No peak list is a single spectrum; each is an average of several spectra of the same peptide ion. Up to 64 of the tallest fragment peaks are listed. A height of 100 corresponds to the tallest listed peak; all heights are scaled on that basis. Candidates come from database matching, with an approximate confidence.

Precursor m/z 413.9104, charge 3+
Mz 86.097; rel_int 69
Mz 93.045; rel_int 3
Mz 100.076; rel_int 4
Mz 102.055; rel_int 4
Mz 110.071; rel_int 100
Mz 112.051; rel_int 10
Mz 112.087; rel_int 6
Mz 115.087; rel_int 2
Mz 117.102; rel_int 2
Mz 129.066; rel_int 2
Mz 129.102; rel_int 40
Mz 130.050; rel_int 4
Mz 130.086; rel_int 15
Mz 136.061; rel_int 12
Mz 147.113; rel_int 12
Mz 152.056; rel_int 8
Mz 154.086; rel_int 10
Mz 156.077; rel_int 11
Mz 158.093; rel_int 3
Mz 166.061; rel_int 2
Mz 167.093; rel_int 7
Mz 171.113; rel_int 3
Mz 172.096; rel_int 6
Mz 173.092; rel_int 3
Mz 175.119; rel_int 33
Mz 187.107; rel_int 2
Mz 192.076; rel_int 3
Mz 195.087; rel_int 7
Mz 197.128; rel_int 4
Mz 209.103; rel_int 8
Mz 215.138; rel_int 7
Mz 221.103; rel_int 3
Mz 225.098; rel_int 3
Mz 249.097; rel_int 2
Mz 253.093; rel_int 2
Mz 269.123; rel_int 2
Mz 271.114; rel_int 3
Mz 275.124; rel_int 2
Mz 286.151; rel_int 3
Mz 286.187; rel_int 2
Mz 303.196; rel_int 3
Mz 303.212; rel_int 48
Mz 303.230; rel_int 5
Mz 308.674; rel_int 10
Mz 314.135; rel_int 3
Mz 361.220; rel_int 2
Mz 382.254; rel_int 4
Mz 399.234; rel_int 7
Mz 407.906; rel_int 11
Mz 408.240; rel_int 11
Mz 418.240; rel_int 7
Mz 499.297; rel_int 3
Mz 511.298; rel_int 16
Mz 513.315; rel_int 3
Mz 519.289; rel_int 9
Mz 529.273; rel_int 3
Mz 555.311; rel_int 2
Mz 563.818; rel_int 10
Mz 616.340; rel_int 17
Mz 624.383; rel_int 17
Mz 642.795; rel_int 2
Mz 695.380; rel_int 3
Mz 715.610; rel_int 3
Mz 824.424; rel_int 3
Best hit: IERPKPTDKR
Confidence: very high
Mods: none | Monoisotopic mass: 1238.7095 Da | Intensity explained: 48% | Cleavages seen: 8 of 9 | From protein: Glucans biosynthesis protein G (mdoG, P33136) | Stretches of unproven order: P4-K5
Annotation: immonium L/I 86.10; y2 303.21; y1 175.12; b5 624.38; y5 616.34; internal ERPK 511.30; precursor-H2O(3+) M+1 408.24; precursor-H2O(3+) 407.91; y5(2+) 308.67; y9(2+) 563.82; y4 519.29; b3 399.23; y3 418.24; a2 215.14; immonium R-NH3 112.09; immonium E 102.06; internal RPK 382.25; internal PTD 314.14; internal ER 286.15; y8(2+) 499.30; y1-NH3 158.09; y9-NH3(2+) 555.31; b6(2+) 361.22; y2-NH3 286.19

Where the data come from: The sample derives from Escherichia coli. Which fragmentation method? HCD.